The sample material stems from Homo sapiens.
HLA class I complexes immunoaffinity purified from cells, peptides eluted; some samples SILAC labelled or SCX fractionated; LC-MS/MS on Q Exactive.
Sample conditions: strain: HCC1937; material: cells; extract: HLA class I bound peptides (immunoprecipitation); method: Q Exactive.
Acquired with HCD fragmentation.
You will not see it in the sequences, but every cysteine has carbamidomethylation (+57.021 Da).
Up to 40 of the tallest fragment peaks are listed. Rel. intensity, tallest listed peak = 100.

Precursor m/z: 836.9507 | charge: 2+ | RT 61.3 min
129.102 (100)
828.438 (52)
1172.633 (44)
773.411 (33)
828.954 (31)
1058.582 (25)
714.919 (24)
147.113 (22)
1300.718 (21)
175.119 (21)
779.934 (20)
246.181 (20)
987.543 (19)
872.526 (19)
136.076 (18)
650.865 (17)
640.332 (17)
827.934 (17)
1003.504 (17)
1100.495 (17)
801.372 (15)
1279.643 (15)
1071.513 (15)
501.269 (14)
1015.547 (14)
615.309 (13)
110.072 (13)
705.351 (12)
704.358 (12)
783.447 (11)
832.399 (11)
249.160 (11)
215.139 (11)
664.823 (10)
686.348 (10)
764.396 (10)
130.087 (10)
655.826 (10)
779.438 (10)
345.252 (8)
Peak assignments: {"147.113": "y1 +K", "246.181": "y2 +V", "345.252": "y3 +V", "872.526": "y8", "987.543": "y9 +D", "1058.582": "y10 +A", "1172.633": "y11 +N", "1300.718": "y12 +K", "650.865": "y12²⁺", "714.919": "y13²⁺ +K", "779.438": "y14²⁺ +E", "501.269": "b4", "615.309": "b5 +N", "686.348": "b6 +A", "801.372": "b7 +D", "664.823": "b12²⁺", "129.102": "y1-H2O", "130.087": "y1-NH3", "655.826": "b12-H2O²⁺", "705.351": "b13-H2O²⁺", "827.934": "parent-H2O²⁺", "828.438": "parent-NH3²⁺"}
Top hit: DEKKNADLNAQTVVK, high
Modifications: none
Theoretical neutral mass: 1671.8792 Da
Error: +4.6 ppm
Bonds covered: 10 of 14
From protein: Protein PRRC2C (PRRC2C, Q9Y520)
Organism: Homo sapiens
Observed mass: 1671.887 Da
Stretches of unproven order: L8-T12